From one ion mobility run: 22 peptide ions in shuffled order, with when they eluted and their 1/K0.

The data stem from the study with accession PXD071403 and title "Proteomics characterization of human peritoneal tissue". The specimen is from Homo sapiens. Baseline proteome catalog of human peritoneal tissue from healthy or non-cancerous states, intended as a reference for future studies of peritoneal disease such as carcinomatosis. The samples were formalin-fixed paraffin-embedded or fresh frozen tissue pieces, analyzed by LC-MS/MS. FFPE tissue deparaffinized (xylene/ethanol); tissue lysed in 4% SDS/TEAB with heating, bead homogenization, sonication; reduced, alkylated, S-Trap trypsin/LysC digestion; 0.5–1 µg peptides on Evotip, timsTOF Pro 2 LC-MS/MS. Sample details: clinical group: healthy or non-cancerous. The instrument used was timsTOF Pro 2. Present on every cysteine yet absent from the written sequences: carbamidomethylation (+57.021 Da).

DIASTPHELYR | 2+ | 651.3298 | 24.1 min | 0.978
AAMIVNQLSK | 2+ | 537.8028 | 29.5 min | 0.894
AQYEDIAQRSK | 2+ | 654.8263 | 20.0 min | 0.956
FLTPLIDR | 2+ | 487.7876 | 49.1 min | 0.832
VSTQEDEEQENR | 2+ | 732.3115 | 5.3 min | 0.929
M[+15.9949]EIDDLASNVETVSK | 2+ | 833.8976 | 45.8 min | 1.050
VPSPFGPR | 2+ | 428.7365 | 26.4 min | 0.767
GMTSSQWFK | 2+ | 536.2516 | 39.8 min | 0.850
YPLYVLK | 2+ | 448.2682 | 43.4 min | 0.820
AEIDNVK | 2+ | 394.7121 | 6.5 min | 0.746
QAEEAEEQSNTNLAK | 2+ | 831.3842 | 9.6 min | 1.031
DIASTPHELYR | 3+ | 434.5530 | 24.2 min | 0.803
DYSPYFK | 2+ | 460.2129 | 33.2 min | 0.814
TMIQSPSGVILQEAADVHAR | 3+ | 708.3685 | 56.8 min | 0.952
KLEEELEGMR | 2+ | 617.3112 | 27.1 min | 0.937
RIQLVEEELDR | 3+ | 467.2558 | 35.1 min | 0.777
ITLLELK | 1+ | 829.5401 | 40.7 min | 1.121
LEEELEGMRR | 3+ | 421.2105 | 20.6 min | 0.748
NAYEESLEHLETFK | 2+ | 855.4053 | 56.0 min | 1.085
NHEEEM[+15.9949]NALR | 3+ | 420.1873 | 5.1 min | 0.734
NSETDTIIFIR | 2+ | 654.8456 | 53.9 min | 0.964
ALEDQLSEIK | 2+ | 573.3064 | 39.3 min | 0.929